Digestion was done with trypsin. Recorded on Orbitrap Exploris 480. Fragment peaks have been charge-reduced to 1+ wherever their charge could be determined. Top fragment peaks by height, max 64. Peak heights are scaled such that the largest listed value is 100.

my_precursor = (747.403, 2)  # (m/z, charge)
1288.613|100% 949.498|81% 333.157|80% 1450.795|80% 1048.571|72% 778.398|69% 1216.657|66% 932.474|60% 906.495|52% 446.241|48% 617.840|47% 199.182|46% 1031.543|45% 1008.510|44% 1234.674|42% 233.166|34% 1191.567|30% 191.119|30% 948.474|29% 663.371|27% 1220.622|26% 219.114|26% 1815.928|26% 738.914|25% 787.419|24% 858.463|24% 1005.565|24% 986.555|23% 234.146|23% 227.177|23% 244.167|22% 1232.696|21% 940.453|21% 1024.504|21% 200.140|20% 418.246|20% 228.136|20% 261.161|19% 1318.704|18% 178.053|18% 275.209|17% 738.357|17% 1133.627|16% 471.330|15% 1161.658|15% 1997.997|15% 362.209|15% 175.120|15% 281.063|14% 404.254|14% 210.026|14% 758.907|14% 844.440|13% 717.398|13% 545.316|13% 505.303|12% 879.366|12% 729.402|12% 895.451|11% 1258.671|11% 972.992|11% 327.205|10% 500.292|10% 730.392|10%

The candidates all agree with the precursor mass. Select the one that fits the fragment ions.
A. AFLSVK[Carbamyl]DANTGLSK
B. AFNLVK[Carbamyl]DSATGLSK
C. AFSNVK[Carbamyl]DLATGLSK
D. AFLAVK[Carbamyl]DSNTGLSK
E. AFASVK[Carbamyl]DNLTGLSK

Answer: B (AFNLVK[Carbamyl]DSATGLSK). Matching b and y ions: 4 for A, 12 for B, 4 for C, 4 for D and 4 for E.

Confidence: 0.90
Identified fragments:
ion	m/z
y9	949.498
b3	333.157
y10	1048.571
y8	778.398
y9-NH3	932.474
b4	446.241
y10-NH3	1031.543
a2	191.119
y7	663.371
b2	219.114
y2	234.146
a4	418.246
y11	1161.658
y4	404.254
b5	545.316
y5	505.303
y12-NH3	1258.671
int. NLV	327.205